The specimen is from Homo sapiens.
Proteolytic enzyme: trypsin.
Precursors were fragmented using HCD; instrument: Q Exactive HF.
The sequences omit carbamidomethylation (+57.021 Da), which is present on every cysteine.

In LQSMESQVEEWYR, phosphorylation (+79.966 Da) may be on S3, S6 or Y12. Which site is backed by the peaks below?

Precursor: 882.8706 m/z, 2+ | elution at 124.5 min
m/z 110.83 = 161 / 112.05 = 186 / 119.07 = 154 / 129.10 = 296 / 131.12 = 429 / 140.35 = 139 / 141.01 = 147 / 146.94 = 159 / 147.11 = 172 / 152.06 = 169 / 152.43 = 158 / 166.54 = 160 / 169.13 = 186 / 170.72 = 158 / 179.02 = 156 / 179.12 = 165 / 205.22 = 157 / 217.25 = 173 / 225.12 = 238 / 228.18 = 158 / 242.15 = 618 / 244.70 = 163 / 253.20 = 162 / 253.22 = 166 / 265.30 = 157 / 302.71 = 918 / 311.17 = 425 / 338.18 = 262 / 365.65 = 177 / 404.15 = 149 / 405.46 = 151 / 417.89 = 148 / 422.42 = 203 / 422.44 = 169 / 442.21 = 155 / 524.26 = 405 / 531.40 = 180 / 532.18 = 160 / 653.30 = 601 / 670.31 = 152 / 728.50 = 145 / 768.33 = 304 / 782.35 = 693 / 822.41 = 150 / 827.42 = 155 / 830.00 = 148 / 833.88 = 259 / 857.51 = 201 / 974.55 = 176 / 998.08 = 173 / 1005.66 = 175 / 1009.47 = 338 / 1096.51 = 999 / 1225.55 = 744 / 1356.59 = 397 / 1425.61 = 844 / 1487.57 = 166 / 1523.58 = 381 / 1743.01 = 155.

S3, not S6, is consistent with y8 at 1096.51, y9 at 1225.55 and y10 at 1356.59. Modification at S3 explains y5 at 782.35, y8 at 1096.51 and y9 at 1225.55; modification at Y12 does not. Modified at S3: LQS(ph)MESQVEEWYR.

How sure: confident
Matched peaks: {"b2-NH3": 225.12, "b2": 242.15, "b3-H3PO4": 311.17, "y2": 338.18, "b4-H3PO4": 442.21, "y3": 524.26, "y4": 653.30, "y5": 782.35, "parent-H3PO4++": 833.88, "y7": 1009.47, "y8": 1096.51, "y9": 1225.55, "y10": 1356.59, "y11-H3PO4": 1425.61, "y11": 1523.58}